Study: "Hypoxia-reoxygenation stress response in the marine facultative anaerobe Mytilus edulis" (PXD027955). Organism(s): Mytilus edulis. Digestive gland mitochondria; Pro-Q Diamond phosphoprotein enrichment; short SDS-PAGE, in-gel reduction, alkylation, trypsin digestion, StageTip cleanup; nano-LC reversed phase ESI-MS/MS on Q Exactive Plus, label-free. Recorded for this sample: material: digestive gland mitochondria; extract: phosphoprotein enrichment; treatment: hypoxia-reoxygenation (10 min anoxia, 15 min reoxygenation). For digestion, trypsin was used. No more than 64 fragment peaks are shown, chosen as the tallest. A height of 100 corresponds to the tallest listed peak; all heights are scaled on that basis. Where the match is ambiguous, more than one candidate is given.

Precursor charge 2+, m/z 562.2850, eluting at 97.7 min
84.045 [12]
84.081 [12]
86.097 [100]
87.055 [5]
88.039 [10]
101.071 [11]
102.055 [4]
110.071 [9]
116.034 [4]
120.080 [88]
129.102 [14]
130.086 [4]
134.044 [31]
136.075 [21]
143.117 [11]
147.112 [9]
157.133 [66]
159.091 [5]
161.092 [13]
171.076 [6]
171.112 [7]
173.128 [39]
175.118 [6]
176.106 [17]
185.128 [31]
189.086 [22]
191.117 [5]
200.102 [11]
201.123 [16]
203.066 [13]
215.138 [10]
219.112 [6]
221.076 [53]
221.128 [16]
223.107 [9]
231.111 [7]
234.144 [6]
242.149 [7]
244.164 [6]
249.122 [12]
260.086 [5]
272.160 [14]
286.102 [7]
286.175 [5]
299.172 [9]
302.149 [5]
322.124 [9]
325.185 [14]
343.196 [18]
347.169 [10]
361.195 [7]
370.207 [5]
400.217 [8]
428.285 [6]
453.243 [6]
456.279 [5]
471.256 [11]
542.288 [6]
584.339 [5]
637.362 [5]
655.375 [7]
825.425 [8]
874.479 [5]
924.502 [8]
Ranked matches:
* AITGIQAFTSD (confidence 0.99)
Modifications: none; Calculated monoisotopic mass: 1122.5557 Da; Precursor error: -0.2 ppm; Explained intensity: 73%; Cleavages seen: 9 of 10; Precursor neutral mass: 1122.555 Da
Peaks accounted for: y1 = 134.044 | y2 = 221.076 | y3 = 322.124 | b2 = 185.128 | b3 = 286.175 | b4 = 343.196 | b5 = 456.279 | b6 = 584.339 | b7 = 655.375 | y1-H2O = 116.034 | y2-H2O = 203.066 | b4-H2O = 325.185 | b7-H2O = 637.362 | a2 = 157.133 | a5 = 428.285 | internal-GI-CO = 143.117 | internal-TS-CO = 161.092 | internal-TS-H2O = 171.076 | internal-GI = 171.112 | internal-TS = 189.086 | internal-AF-CO = 191.117 | internal-QA = 200.102 | internal-IT = 215.138 | internal-AF = 219.112 | internal-FT-CO = 221.128 | internal-FT-H2O = 231.111 | internal-IQ = 242.149 | internal-FT = 249.122 | internal-ITG = 272.160 | internal-GIQ = 299.172 | internal-QAF = 347.169 | internal-GIQA = 370.207 | internal-TGIQ = 400.217 | immonium Q-NH3 = 84.045 | immonium L/I = 86.097 | immonium D = 88.039 | immonium Q = 101.071 | immonium F = 120.080